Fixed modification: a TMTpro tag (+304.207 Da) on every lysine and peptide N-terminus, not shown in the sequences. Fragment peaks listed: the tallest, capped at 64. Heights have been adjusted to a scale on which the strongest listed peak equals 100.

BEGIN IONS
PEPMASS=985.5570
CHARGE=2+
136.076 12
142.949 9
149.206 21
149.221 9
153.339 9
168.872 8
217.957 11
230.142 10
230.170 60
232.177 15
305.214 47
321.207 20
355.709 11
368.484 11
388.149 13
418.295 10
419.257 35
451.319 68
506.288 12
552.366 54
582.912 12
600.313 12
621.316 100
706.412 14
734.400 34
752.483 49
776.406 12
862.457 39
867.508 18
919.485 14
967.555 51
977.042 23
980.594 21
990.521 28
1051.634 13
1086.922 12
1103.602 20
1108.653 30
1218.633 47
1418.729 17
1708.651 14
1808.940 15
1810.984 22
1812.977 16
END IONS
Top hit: NSDIQGALDSITK (0.99)
Monoisotopic mass: 1969.0977 Da; Cleavages seen: 11 of 12; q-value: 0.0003; From protein: Laminin subunit beta-1 (Lamb1, P02469); Precursor neutral mass: 1969.099 Da; Residues the ladder does not order: S10-I11
Fragment annotation: 305.214 is tag ion, 419.257 is b1, 451.319 is y1, 506.288 is b2, 552.366 is y2, 621.316 is b3, 734.400 is b4, 752.483 is y4, 862.457 is b5, 867.508 is y5, 919.485 is b6, 977.042 is precursor-NH3++, 980.594 is y6, 990.521 is b7, 1051.634 is y7, 1103.602 is b8, 1108.653 is y8, 1218.633 is b9, 1418.729 is b11

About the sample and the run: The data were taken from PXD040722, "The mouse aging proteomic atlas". The specimen is from Mus musculus. The sample: strain: C57BL/6J; genotype: wild type; mixed in run: ages 6, 15, 24 and 30 months. Enzyme used for proteolysis: trypsin. Acquisition instrument: Orbitrap Fusion Lumos.